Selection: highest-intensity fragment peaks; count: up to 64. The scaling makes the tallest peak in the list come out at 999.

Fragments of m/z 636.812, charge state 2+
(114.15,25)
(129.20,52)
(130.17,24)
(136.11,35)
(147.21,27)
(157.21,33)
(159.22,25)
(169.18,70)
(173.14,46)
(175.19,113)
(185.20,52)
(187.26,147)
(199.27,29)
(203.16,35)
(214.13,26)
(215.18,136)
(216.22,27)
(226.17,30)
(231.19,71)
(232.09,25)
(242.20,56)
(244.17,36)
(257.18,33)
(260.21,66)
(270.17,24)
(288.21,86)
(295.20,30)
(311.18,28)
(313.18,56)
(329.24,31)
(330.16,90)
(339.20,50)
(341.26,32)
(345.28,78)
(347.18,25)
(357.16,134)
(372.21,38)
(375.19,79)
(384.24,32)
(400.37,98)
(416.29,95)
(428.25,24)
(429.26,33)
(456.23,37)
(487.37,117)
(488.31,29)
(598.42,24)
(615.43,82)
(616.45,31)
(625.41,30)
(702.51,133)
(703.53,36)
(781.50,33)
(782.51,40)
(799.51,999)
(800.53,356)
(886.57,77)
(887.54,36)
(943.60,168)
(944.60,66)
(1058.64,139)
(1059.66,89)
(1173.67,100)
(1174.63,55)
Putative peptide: VDDGSPSQAAGLR
Reliability: firm, 99%
Formula: C51H85N17O21
Explained intensity: 72%
Bonds covered: 12 of 12
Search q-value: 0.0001
Taxon: Apis mellifera
Residues whose order the peaks leave open: none
Fragment assignments:
- y1, 175.19
- y2, 288.21
- y3, 345.28
- y4, 416.29
- y5, 487.37
- y6, 615.43
- y7, 702.51
- y8, 799.51
- y8²⁺, 400.37
- y9, 886.57
- y10, 943.60
- y11, 1058.64
- y12, 1173.67
- b2, 215.18
- b3, 330.16
- y1-H2O, 157.21
- y2-H2O, 270.17
- y6-NH3, 598.42
- y8-H2O, 781.50
- y8-NH3, 782.51
- b5-H2O, 456.23
- a2, 187.26
- y5 isotope, 488.31
- y6 isotope, 616.45
- y7 isotope, 703.53
- y8 isotope, 800.53
- y9 isotope, 887.54
- y10 isotope, 944.60
- y11 isotope, 1059.66
- y12 isotope, 1174.63

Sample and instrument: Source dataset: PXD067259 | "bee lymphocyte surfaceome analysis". Sampled organism(s): Apis mellifera. Sample details: material: hemocytes; extract: cell-surface tryptic shaving peptides. The peptides result from digestion with trypsin. Peptides were fragmented with HCD and the spectra were recorded on Orbitrap Exploris 240. Fragment masses are of low resolution, good to about 0.5 m/z.